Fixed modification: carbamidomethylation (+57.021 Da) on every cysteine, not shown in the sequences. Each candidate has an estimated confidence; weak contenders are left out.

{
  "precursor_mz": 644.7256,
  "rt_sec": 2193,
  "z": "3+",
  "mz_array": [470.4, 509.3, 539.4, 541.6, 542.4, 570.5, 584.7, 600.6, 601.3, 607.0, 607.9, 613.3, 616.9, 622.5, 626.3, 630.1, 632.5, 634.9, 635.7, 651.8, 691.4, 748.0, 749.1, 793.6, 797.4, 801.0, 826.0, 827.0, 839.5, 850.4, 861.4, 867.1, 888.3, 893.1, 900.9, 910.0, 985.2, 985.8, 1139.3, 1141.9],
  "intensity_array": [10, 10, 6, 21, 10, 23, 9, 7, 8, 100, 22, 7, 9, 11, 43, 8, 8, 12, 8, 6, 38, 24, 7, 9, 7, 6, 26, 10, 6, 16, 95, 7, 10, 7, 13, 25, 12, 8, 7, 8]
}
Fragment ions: y9+ at 888.3 | y11++ +PP at 541.6 | y12++ +G at 570.5 | y13++ +E at 634.9 | y14++ +L at 691.4 | y15++ +L at 748.0 | y16++ +V at 797.4 | y17++ +G at 826.0 | y18++ +A at 861.4 | y19++ +P at 910.0 | y19+++ at 607.0 | b9+ at 850.4 | b14++ at 630.1
ID: IPAGVLLEGPPGTGKTLLAK
Confidence: 99%
Close rivals: none found
PTMs: none | Molecular formula: C89H154N22O25 | Calculated monoisotopic mass: 1931.1455 Da | Explained intensity: 60% | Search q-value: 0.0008 | Taxon: Trichococcus patagoniensis | Neutral mass: 1931.155 Da | Stretches of unproven order: G12-G14, K15-K20

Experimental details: The sample under study is from Trichococcus patagoniensis. Experimental condition: strain: DSM 18806T; material: cells; treatment: growth at 0 °C; extract: French press lysate, in-gel tryptic digest; fraction: gel slice a. Proteins were digested with trypsin. Measured on LTQ Orbitrap (CID). Low-resolution MS/MS; allow 0.5 m/z on fragment masses.